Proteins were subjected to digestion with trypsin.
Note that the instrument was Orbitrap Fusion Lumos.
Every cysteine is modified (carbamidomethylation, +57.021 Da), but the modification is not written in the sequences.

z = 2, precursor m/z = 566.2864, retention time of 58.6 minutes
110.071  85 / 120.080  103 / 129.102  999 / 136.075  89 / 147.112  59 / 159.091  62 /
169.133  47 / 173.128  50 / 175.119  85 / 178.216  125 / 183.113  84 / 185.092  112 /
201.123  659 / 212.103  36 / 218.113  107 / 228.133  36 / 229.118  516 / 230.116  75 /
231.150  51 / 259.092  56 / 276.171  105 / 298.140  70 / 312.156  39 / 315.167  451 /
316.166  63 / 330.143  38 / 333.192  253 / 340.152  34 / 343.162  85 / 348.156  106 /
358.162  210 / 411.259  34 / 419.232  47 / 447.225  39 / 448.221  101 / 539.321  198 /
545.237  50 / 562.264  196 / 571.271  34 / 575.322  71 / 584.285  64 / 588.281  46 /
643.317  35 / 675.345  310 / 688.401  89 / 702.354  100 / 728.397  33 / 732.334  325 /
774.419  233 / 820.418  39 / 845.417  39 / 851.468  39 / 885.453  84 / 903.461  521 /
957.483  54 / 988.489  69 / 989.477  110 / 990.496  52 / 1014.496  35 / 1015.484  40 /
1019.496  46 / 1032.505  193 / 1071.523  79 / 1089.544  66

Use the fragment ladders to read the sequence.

Taking the precursor at m/z 566.2864 with its charge of 2+, we get a neutral mass of 1130.558 Da.

Series: y; read from: C-terminus; start: water plus a proton (19.018):
y1 147.112: +128.094 = K
y2 333.192: +186.080 = W
y3 448.221: +115.029 = D
y4 562.264: +114.043 = N
y5 675.345: +113.081 = L/I
y6 774.419: +99.074 = V
y7 903.461: +129.042 = E
y8 1032.505: +129.044 = E
Whole peptide (MH+) minus the last y ion: 99.06 = V

b-ion ladder, read starting at the N-terminus, from a single proton (1.007):
b2 229.118: +228.111 = possibly D + L/I, or E + V, or M + P
b3 358.162: +129.044 = E

Calculated mass 1130.561 Da; matched peptide VEEVLNDWK. The ladders do not distinguish L from I.

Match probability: 99%
Fragment annotation:
y1-H2O 129.102
y1 147.112
immonium W 159.091
a2 201.123
internal-LN 228.133
b2 229.118
internal-EE 259.092
y2-NH3 316.166
y2 333.192
b3-H2O 340.152
internal-LND 343.162
b3 358.162
y3 448.221
y4-NH3 545.237
y4 562.264
y5 675.345
y6 774.419
y7-H2O 885.453
y7 903.461
y8-H2O 1014.496
y8-NH3 1015.484
y8 1032.505